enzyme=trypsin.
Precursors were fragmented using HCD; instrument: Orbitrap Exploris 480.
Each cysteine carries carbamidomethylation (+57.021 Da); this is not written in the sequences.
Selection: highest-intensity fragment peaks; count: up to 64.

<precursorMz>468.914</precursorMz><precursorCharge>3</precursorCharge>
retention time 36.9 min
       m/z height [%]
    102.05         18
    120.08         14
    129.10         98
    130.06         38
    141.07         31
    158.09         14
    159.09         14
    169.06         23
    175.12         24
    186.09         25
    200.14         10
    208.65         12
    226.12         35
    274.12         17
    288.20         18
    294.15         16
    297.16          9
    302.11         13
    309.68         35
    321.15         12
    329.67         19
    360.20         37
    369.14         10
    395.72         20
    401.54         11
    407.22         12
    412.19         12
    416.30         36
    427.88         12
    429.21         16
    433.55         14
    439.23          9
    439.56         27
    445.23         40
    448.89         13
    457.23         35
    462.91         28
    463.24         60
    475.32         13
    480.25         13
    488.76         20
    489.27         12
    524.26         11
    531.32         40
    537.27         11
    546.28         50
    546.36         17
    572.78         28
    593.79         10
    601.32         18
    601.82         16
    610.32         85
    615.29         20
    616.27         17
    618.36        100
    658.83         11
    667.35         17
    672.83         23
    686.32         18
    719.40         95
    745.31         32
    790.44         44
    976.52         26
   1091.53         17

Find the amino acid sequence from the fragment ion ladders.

The 3+ precursor at m/z 468.914 corresponds to a neutral mass of 1403.720 Da.

The y series is read from the C-terminus and starts from water plus a proton (19.018):
y1 175.12: +156.10 = R
y2 288.20: +113.08 = L/I
y3 416.30: +128.10 = K
y4 531.32: +115.02 = D
y5 618.36: +87.04 = S
y6 719.40: +101.04 = T
y7 790.44: +71.04 = A
y8 976.52: +186.08 = W
From the final y ion to the whole peptide (MH+): 428.21 = an unread stretch

The b series is read from the N-terminus and starts from a proton (1.007):
b2 186.09: +185.08 = a gap (could be A + N, or G + Q, in either order)
b4 429.21: +243.12 = a gap (could be D + K, or G + W, or R + S, in either order)
b5 615.29: +186.08 = W
b6 686.32: +71.03 = A

Reading, N- to C-terminus: <gap 185.08><gap 243.12>WATSDKLR (unresolved stretches are given as masses). L stands for leucine or isoleucine, which have the same mass.

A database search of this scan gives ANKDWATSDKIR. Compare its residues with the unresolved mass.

185.08 Da is AN, whose residues add up to 185.080.
243.12 Da is KD, whose residues add up to 243.122.
Calculated mass 1403.716 Da; observed 1403.720 Da.

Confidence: 0.99
Peak annotations:
618.36 y_5
719.40 y_6
610.32 y_10^2
463.24 prec-NH3^3
546.28 y_9^2
790.44 y_7
531.32 y_4
445.23 y_11^3
360.20 y_6^2
416.30 y_3
309.68 y_5^2
462.91 prec-H2O^3
976.52 y_8
186.09 b_2
175.12 y_1
169.06 b_2-NH3
395.72 y_7^2
488.76 y_8^2
615.29 b_5
686.32 b_6
601.32 y_5-NH3
288.20 y_2
667.35 y_11^2
274.12 internal DW-CO
429.21 b_4
601.82 y_10-NH3^2
158.09 a_2
159.09 imm. W
480.25 y_8-NH3^2
302.11 internal DW
407.22 y_10^3
208.65 y_3^2
658.83 y_11-NH3^2
537.27 y_9-H2O^2
200.14 y_3-NH3^2
297.16 b_3-NH3